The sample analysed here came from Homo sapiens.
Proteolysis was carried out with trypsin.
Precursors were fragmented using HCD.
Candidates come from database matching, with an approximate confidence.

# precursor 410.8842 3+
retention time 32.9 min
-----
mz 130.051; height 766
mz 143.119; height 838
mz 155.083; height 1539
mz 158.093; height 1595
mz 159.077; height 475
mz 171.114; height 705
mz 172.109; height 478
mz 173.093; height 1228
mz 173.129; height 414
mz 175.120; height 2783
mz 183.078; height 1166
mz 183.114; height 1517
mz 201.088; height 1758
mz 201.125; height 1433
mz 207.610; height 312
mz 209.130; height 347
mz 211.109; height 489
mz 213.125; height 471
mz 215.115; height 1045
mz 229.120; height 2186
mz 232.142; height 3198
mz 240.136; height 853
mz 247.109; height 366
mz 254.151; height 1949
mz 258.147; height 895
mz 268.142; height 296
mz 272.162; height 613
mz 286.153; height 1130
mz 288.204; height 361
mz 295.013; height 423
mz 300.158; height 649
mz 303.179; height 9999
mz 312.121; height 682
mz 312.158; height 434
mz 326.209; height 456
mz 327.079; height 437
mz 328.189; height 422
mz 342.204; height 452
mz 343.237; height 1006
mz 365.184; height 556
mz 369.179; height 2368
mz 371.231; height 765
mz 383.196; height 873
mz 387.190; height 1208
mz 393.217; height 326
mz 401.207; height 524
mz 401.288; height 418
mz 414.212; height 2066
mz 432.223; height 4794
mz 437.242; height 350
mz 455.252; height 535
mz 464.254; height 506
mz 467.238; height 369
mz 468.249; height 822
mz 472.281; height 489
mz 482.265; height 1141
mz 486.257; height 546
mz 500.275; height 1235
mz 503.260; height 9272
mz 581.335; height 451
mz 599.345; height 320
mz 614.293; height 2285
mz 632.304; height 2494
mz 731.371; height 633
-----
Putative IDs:
#1 LSAVEVEAEAGR [confident, 99%]
Modified residues: none; Chemical formula: C51H87N15O20; Monoisotopic mass: 1229.6252 Da; Error: +4.5 ppm; From protein: Tubulin epsilon and delta complex protein 2 (TEDC2, Q7L2K0); Residues: 258-269
Explained peaks: AV-CO internal = 143.119; y1-NH3 = 158.093; SA internal = 159.077; AV internal = 171.114; EA-CO internal = 173.093; a2 = 173.129; y1 = 175.120; EA-H2O internal = 183.078; b2-H2O = 183.114; EA internal = 201.088; b2 = 201.125; y4-H2O 2+ = 207.610; VE-H2O internal = 211.109; y2-NH3 = 215.115; VE internal = 229.120; y2 = 232.142; SAV-H2O internal = 240.136; b3-H2O = 254.151; SAV internal = 258.147; b3 = 272.162; y3-NH3 = 286.153; AVE internal = 300.158; y3 = 303.179; VEV internal = 328.189; a4 = 343.237; b4 = 371.231; SAVE internal = 387.190; y4-H2O = 414.212; y4 = 432.223; a5 = 472.281; b5-H2O = 482.265; b5 = 500.275; y5 = 503.260; b6-H2O = 581.335; b6 = 599.345; y6-H2O = 614.293; y6 = 632.304; y7 = 731.371